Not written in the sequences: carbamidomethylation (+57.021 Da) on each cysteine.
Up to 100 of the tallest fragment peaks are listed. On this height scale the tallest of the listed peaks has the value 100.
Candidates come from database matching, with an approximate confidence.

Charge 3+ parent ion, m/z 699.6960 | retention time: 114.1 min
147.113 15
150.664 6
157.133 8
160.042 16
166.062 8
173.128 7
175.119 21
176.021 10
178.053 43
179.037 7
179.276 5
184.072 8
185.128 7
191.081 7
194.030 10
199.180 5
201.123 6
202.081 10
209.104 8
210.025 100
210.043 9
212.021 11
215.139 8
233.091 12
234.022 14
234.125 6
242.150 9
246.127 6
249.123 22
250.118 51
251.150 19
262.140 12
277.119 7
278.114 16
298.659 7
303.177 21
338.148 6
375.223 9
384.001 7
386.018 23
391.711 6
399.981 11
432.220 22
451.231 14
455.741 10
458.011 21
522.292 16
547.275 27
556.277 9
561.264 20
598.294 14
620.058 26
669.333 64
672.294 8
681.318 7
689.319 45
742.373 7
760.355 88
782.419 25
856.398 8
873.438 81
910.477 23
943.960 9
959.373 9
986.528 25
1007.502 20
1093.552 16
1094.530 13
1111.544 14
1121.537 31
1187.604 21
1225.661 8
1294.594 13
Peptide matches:
1. IHAEFALQNSLLAQEEQR (near certain)
Modifications: none; Calculated monoisotopic mass: 2096.0651 Da; Species: Mus musculus; Measured neutral mass: 2096.066 Da; Stretches of unproven order: I1-H2, A3-E4, N9-S10
Assigned peaks:
* 157.133 = internal-AL-CO
* 173.128 = internal-SL-CO
* 175.119 = y1+
* 184.072 = internal-NS-H2O
* 185.128 = internal-AL
* 201.123 = internal-SL
* 202.081 = internal-NS
* 209.104 = internal-HA
* 242.150 = internal-LQ
* 249.123 = internal-EF-CO
* 251.150 = b2+
* 277.119 = internal-EF
* 303.177 = y2+
* 338.148 = internal-HAE
* 391.711 = b7++
* 432.220 = y3+
* 451.231 = b4+
* 455.741 = b8++
* 547.275 = b10-H2O++
* 556.277 = b10++
* 561.264 = y4+
* 598.294 = b5+
* 669.333 = b6+
* 672.294 = y5-NH3+
* 689.319 = y5+
* 760.355 = y6+
* 782.419 = b7+
* 873.438 = y7+
* 910.477 = b8+
* 986.528 = y8+
* 1007.502 = b9-NH3+
* 1093.552 = b10-H2O+
* 1094.530 = b10-NH3+
* 1111.544 = b10+
* 1187.604 = y10+

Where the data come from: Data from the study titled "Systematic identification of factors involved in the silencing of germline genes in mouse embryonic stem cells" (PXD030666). Sample organism: Mus musculus. Recorded for this sample: material: embryonic stem cells; genotype: Usp7 knockout; treatment: anti-USP7 immunoprecipitation; extract: USP7 immunoprecipitate. Peptides were generated by digestion with trypsin. Acquired on Q Exactive Plus.